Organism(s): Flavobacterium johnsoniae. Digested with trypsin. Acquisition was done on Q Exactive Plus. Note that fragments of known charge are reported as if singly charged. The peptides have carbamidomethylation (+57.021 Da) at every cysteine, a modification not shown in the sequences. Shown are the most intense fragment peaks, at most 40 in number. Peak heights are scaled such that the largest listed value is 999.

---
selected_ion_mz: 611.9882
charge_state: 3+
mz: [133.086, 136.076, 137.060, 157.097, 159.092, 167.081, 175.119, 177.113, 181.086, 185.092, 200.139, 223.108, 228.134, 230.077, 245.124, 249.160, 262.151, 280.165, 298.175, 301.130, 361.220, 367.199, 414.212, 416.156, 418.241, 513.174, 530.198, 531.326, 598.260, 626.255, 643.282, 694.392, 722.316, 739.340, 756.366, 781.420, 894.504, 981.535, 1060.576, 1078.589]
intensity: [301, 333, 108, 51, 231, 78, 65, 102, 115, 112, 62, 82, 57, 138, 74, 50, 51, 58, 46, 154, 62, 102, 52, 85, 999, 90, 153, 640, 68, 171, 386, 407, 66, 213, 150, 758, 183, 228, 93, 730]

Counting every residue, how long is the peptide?
16 residues long.

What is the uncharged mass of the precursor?
1832.943 Da, where the mass equals 3 times (m/z − 1.00728).

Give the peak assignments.
136.076 [Imm-Y]; 157.097 [internal GV]; 159.092 [Imm-W]; 167.081 [internal PS-H2O]; 175.119 [y1]; 185.092 [internal PS]; 200.139 [internal NI-CO]; 228.134 [internal NI]; 230.077 [b2]; 245.124 [y2-NH3]; 262.151 [y2]; 280.165 [internal LPS-H2O]; 298.175 [internal LPS]; 301.130 [internal NW]; 361.220 [y3]; 414.212 [internal WNI]; 416.156 [b3]; 418.241 [y4]; 513.174 [b4-NH3]; 530.198 [b4]; 531.326 [y5]; 626.255 [b5-NH3]; 643.282 [b5]; 694.392 [y6]; 739.340 [b6-NH3]; 756.366 [b6]; 781.420 [y7]; 894.504 [y8]; 981.535 [y9]; 1060.576 [y10-H2O]; 1078.589 [y10]

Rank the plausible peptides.
1. DNWNILPSLSYIGVSR	0.99